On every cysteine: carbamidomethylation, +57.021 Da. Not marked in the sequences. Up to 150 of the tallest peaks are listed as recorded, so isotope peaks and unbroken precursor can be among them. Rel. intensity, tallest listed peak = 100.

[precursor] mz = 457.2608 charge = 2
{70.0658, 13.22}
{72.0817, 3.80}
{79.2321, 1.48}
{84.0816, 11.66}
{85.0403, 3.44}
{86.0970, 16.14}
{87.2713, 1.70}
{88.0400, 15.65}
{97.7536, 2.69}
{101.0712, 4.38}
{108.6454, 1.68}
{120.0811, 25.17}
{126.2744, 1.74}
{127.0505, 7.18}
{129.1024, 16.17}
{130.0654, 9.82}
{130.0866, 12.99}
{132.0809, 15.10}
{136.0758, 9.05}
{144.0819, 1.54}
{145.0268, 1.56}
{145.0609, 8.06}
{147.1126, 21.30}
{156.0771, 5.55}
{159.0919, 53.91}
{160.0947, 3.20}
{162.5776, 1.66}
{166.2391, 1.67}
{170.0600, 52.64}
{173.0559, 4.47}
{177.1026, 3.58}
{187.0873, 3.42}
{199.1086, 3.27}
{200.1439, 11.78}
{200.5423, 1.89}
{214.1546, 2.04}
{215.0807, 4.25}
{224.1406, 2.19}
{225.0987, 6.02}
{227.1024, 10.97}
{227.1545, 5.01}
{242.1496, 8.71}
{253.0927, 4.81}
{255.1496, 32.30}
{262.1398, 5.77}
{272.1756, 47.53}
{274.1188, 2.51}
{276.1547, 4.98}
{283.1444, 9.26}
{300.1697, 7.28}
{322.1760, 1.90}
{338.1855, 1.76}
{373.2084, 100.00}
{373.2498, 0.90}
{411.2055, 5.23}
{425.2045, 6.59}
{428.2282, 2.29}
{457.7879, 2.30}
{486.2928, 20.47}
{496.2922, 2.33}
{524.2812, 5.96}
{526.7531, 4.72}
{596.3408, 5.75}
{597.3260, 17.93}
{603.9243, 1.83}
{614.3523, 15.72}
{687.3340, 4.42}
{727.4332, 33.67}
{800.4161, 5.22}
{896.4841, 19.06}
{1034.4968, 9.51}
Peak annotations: 147.11 y1, 276.15 y2, 373.21 y3, 486.29 y4, 614.35 y5, 727.43 y6, 300.17 b2, 428.23 b3, 129.10 y1-H2O, 130.09 y1-NH3, 596.34 y5-H2O, 597.33 y5-NH3, 411.21 b3-NH3, 524.28 b4-NH3, 272.18 a2, 199.11 int. PE-CO, 214.15 int. LQ-CO, 227.10 int. PE, 242.15 int. LQ, 70.07 imm P, 84.08 imm K-NH3, 86.10 imm L/I, 101.07 imm Q, 159.09 imm W, 160.09 imm W+i
Candidate: WLQLPEK
How sure: 99%
Modifications: none
Chemical formula: C44H68N10O11
Calculated mass: 912.5069 Da
Precursor error: +0.2 ppm
Bonds covered: 6 of 6
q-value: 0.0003
Observed mass: 912.507 Da
Order not fixed by the main ion series: none

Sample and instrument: Taxon: Flavobacterium johnsoniae. Experimental condition: strain: CJ1827 (streptomycin-resistant derivative of ATCC 17061); material: cell lysate; medium: Casitone Yeast Extract (CYE); extract: anti-GFP co-immunoprecipitation after DSSO cross-linking. Proteolytic enzyme: trypsin. The measurements were made on Q Exactive Plus. Fragment peaks have been charge-reduced to 1+ wherever their charge could be determined.